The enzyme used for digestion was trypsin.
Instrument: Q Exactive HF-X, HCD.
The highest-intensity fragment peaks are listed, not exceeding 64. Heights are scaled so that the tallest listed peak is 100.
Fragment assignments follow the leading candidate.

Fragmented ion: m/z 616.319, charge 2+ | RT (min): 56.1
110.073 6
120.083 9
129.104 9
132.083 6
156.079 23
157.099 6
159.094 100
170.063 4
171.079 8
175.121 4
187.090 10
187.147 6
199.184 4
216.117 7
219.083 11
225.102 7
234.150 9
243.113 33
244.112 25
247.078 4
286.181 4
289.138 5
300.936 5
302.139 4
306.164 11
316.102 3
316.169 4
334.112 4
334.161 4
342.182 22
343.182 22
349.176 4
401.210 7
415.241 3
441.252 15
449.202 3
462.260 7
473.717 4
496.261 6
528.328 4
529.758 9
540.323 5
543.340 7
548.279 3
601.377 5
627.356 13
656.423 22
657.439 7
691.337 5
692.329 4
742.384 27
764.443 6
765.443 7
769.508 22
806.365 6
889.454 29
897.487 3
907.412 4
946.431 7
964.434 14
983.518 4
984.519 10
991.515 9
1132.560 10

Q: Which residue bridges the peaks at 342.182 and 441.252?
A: A residue mass of 99.068, that of valine (V), matches the observed gap of 99.070.

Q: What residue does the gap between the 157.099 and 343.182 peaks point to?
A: It works out to 186.083, which fits tryptophan (W) (residue mass 186.079).

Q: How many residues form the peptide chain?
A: Number of residues: 11.

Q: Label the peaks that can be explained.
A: 156.08 y1 +H; 243.11 y2 +S; 342.18 y3 +V; 441.25 y4 +V; 540.32 y5 +V; 627.36 y6 +S; 742.38 y7 +D; 889.45 y8 +F; 1132.56 y10 +GW; 157.10 b2 +VG; 343.18 b3 +W; 225.10 y2-H2O; 129.10 a2; 216.12 GW-CO internal; 244.11 GW internal; 286.18 SVV internal; 302.14 DSV internal; 306.16 WF-CO internal; 334.16 WF internal; 401.21 DSVV internal; 110.07 imm(H); 120.08 imm(F); 159.09 imm(W)

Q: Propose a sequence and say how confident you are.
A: VGWFDSVVVSH
Certainty: 99%

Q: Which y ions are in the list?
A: y1, y2, y3, y4, y5, y6, y7, y8 and y10.

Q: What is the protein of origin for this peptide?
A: Adenylosuccinate synthetase (purA, A0A1D2LGJ9, Brochothrix thermosphacta), residues 306 to 316.

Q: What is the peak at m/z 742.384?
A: The peak at m/z 742.384 comes from y7, that is, the last 7 residues (DSVVVSH), charge 1+.

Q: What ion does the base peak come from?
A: m/z 159.094: imm(W), the immonium ion of tryptophan.